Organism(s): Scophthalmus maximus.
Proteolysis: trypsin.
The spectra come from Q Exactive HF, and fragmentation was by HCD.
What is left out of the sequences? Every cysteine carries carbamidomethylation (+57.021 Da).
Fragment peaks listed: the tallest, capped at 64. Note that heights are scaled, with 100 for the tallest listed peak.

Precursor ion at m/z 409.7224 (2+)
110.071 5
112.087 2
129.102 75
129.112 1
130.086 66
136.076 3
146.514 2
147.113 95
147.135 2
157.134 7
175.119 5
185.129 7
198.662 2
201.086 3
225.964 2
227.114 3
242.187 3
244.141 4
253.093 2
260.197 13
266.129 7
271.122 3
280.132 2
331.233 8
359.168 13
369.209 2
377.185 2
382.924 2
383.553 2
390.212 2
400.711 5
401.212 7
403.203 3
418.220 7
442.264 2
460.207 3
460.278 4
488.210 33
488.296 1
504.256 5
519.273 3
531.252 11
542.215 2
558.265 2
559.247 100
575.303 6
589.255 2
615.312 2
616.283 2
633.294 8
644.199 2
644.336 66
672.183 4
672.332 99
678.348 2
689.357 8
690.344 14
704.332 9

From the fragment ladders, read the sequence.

Since the precursor at m/z 409.7224 has charge 2+, its neutral mass is 817.430 Da.

y ladder from the C-terminus, baseline water + proton = 19.018:
y1 147.113: +128.095 = K
y2 260.197: +113.084 = L/I
y3 331.233: +71.036 = A
y4 460.278: +129.045 = E
y5 575.303: +115.025 = D
Gap from the last y ion to MH+: 243.13 = possibly D + K, or R + S

With a proton (1.007) as the starting point, the b ladder from the N-terminus reads:
b2 244.141: +243.134 = possibly D + K, or R + S
b3 359.168: +115.027 = D
b4 488.210: +129.042 = E
b5 559.247: +71.037 = A
b6 672.332: +113.085 = L/I
MH+ minus water minus the last b ion: 128.09 = K

What the steps support is <243.134>DEALK; they leave the rest open. Leu and Ile weigh the same, so both are written L.

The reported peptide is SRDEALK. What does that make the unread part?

SR accounts for the 243.134 gap (calc. 243.133).
The peptide's calculated mass is 817.429 Da.

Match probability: 98%
What each peak is:
  112.087 imm. R-NH3
  129.102 y1-H2O
  130.086 y1-NH3
  147.113 y1
  157.134 int(AL-CO)
  185.129 int(AL)
  201.086 int(EA)
  227.114 b2-NH3
  242.187 y2-H2O
  244.141 b2
  260.197 y2
  271.122 b5-H2O(2+)
  331.233 y3
  359.168 b3
  401.212 parent-NH3(2+)
  442.264 y4-H2O
  460.278 y4
  488.210 b4
  531.252 a5
  559.247 b5
  575.303 y5
  644.336 a6
  672.332 b6